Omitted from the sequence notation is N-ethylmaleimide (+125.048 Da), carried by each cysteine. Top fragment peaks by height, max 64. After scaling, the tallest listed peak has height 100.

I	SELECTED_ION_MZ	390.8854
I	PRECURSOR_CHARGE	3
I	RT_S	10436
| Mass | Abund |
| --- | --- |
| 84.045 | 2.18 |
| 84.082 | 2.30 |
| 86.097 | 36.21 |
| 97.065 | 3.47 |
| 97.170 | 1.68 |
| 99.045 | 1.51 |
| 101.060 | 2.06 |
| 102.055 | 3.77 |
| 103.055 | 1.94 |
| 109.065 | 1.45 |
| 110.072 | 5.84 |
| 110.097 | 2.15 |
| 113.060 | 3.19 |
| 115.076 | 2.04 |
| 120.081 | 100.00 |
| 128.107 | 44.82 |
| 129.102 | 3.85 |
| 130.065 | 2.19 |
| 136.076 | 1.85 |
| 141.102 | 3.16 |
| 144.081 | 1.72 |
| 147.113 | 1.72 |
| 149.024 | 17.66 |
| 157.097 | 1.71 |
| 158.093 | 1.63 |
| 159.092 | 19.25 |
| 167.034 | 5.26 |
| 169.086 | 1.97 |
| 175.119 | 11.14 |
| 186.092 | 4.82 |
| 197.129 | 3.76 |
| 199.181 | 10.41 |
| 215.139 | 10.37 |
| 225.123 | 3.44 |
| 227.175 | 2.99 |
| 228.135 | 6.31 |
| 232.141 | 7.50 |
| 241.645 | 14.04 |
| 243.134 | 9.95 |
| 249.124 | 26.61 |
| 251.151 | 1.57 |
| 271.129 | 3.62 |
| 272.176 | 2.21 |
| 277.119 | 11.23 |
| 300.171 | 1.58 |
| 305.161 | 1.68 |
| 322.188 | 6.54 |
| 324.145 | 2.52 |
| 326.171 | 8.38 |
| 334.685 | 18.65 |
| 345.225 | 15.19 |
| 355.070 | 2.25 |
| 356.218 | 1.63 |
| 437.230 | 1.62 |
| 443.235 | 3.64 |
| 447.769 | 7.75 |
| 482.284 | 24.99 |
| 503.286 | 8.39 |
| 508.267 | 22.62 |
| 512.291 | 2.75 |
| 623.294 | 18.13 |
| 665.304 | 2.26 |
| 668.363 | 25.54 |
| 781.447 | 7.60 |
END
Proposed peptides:
1) FELLWHLGR (99%)
Calculated mass: 1169.6346 Da
Bond coverage: 8 of 8
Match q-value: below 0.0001
Precursor neutral mass: 1169.634 Da
Residues the ladder does not order: none
Interpreted peaks: {"84.05": "imm E-H2O", "86.10": "imm L/I", "102.06": "imm E", "110.07": "imm H", "120.08": "imm F", "158.09": "y1-NH3", "159.09": "imm W", "175.12": "y1", "199.18": "internal LL-CO", "215.14": "internal EL-CO", "225.12": "internal EL-H2O", "227.18": "internal LL", "232.14": "y2", "241.65": "y4++", "243.13": "internal EL", "249.12": "a2", "251.15": "internal HL", "272.18": "internal LW-CO", "277.12": "b2", "300.17": "internal LW", "324.15": "internal WH", "326.17": "y5-NH3++", "334.69": "y5++", "345.23": "y3", "356.22": "internal ELL", "437.23": "internal LWH", "447.77": "y7++", "482.28": "y4", "503.29": "b4", "512.29": "y8++", "668.36": "y5", "781.45": "y6"}

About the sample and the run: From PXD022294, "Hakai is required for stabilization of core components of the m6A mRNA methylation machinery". Taxonomy: Drosophila melanogaster. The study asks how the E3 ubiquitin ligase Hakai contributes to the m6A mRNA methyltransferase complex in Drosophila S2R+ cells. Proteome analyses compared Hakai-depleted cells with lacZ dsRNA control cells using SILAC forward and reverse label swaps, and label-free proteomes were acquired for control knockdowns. Recorded for this sample: strain: S2R+; material: cells; genotype: control knockdown (lacZ dsRNA). Proteins were cut into peptides with trypsin. Spectra from Q Exactive Plus, fragmentation method HCD.